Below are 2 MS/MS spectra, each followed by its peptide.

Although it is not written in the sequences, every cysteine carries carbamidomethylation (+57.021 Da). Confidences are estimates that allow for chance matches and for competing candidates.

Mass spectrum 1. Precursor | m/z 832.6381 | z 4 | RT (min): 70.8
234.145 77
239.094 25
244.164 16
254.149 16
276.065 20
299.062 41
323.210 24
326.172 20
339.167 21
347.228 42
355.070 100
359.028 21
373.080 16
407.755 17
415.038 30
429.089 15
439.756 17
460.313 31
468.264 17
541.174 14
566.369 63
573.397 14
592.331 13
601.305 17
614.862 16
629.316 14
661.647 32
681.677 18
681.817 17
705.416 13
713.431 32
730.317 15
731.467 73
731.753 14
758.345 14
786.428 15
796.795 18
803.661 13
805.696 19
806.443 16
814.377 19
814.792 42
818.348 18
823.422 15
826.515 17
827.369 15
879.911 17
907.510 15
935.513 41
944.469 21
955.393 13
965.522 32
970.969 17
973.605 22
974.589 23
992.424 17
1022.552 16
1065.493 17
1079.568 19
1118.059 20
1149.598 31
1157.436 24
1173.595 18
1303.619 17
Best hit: EAESCDCLQGFQLTHSLGGGTGSGM(ox)GTLLISK, probable
Precursor mass error: +0.5 ppm | Cleavages seen: 10 of 31 | Neutral mass: 3326.523 Da
What each peak is:
234.15 → y2
347.23 → y3
460.31 → y4
573.40 → y5
731.47 → y7
439.76 → y8++
935.51 → y9
468.26 → y9++
1022.55 → y10
1079.57 → y11
1118.06 → y23++
407.76 → y8-CH4SO++
1173.60 → y24-NH3++

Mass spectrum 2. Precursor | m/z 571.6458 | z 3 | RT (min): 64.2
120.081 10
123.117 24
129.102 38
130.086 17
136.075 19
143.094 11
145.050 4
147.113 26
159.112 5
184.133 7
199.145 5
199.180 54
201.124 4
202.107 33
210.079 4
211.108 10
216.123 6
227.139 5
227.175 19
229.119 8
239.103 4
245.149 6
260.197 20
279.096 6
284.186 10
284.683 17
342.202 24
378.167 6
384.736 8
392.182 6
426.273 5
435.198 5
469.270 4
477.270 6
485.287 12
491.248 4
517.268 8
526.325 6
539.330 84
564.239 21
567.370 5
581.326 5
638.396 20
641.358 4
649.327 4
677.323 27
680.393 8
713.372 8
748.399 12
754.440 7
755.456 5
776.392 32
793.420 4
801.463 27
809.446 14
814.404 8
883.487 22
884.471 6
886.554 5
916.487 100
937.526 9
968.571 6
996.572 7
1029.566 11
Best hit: RYDEIVKEVSAYIK, confident
Precursor mass error: +0.6 ppm | Cleavages seen: 9 of 13 | Neutral mass: 1711.916 Da
What each peak is:
147.11 → y1
260.20 → y2
581.33 → y5
680.39 → y6
809.45 → y7
937.53 → y8
469.27 → y8++
435.20 → b3
564.24 → b4
677.32 → b5
776.39 → b6
517.27 → b8++
129.10 → y1-H2O
130.09 → y1-NH3
477.27 → y4-NH3
649.33 → a5
748.40 → a6
342.20 → int. EIV
136.08 → immonium Y

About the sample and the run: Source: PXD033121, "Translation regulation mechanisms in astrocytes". Sample species: Mus musculus. Astrocyte polyribosome-associated proteins were identified by translating ribosome affinity purification (anti-GFP pull-down) from brains of BacTRAP mice expressing eGFP-tagged ribosomal protein L10a in astrocytes (Aldh1l1 promoter). Wild-type mouse brains processed the same way serve as negative controls; five biological replicates per genotype. Cleavage enzyme: trypsin. Recorded with HCD fragmentation (instrument: Q Exactive HF).